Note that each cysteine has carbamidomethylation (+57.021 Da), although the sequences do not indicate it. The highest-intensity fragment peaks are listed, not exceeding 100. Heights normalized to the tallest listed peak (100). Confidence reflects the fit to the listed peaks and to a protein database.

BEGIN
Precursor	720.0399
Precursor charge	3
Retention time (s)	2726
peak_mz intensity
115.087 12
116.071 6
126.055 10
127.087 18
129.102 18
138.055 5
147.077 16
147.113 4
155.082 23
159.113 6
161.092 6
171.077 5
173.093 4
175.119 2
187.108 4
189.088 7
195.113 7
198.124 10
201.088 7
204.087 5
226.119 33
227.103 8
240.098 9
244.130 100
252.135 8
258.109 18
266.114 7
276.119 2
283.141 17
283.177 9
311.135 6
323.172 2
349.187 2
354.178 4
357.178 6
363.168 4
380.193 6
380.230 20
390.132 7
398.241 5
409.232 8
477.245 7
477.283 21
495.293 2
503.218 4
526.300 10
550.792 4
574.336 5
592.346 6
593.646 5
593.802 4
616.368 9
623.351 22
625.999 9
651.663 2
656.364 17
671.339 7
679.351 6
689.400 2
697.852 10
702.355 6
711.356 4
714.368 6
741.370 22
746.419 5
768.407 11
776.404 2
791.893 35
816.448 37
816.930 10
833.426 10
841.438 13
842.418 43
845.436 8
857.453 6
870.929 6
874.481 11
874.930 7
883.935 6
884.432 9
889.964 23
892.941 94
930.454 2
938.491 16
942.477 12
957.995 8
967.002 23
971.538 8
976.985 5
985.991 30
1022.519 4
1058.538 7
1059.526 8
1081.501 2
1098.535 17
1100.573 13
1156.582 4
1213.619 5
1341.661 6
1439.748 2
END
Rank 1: PQGPPPQGGNKPQ[+0.9840]GPPPPGKPQ, firm
Mods: deamidation on Q13
Formula: C96H148N28O29
Theoretical neutral mass: 2157.0967 Da
Mass error: +0.5 ppm
Intensity explained: 42%
Bonds covered: 12 of 21
Observed mass: 2157.098 Da
Fragment matches:
147.077  y1
198.124  a2
226.119  b2
227.103  y2-NH3
244.130  y2
252.135  int(GPP)
266.114  b3-NH3
283.141  b3
283.177  int(PGK)
323.172  int(PPQ)
349.187  int(GPPP)
363.168  b4-NH3
380.193  b4
380.230  int(PPGK)
409.232  y8^2
477.245  b5
477.283  int(PPPGK)
526.300  y5
550.792  y11^2
574.336  int(PPPPGK)
623.351  y6
625.999  y19^3
702.355  b7
714.368  parent-NH3^3
741.370  b8-H2O
841.438  y17^2
857.453  y9-NH3
874.481  y9
889.964  y18^2
938.491  y19^2
957.995  b20^2
967.002  y20^2
1022.519  y21-NH3^2
1058.538  b11
1100.573  y11
1341.661  b14

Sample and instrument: The origin of the sample is Homo sapiens. Sample conditions: material: stimulated saliva; extract: LysC and trypsin digest; method: nano-LC C18 reversed phase, Q Exactive HF, top12 DDA HCD. Fragmentation method: HCD.